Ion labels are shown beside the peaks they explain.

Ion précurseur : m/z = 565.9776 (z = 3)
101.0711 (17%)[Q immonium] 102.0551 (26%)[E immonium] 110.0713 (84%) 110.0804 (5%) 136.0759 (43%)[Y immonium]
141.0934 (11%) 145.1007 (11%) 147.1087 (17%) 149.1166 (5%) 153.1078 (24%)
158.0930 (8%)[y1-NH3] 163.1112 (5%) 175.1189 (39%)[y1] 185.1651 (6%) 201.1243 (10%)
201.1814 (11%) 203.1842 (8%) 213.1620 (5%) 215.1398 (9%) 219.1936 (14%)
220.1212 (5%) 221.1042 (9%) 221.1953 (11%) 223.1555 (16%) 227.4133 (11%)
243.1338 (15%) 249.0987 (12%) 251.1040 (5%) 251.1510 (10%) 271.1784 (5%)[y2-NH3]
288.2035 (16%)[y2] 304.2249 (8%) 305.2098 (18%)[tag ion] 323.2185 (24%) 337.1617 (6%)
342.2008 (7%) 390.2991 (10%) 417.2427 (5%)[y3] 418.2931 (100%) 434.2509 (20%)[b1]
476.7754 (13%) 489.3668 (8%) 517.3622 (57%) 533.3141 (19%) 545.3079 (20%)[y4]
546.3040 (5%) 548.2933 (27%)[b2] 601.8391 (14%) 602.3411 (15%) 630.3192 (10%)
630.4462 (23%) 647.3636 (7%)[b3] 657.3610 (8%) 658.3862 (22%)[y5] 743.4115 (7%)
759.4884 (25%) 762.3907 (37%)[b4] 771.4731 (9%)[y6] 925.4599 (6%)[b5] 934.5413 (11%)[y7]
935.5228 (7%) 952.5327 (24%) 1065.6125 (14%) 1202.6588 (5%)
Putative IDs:
#1 [iTRAQ8plex]-ENVDYLIQELR (0.99)
Calculated mass: 1694.9146 Da; Error: -2.1 ppm; Explained intensity: 32%; Backbone bonds with an ion: 10 of 10; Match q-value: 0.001; Order taken from the database: none

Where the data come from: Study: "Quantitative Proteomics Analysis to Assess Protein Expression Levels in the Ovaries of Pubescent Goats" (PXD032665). In terms of species, the sample is from Capra hircus. Recorded for this sample: strain: Anhui white goat; material: ovary; itraq mix: prepubertal and pubertal ovaries. Protein cleavage by trypsin. Note that the instrument was Q Exactive HF.